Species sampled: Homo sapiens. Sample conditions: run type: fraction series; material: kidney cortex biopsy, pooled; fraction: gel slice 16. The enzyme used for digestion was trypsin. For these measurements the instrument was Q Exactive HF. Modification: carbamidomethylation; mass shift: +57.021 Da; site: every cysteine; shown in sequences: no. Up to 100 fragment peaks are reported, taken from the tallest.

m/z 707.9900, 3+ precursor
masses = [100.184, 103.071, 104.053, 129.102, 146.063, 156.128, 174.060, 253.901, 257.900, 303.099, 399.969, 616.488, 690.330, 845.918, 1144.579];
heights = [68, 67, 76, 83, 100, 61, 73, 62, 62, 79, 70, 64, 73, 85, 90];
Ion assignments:
mz,ion
1144.579,y_10
845.918,y_15++
174.060,b_1
303.099,b_2
146.063,a_1
104.053,Imm-M
Match: (ac)-MEESDSEKTTEKENLGPR, tentative
Measured neutral mass: 2120.948 Da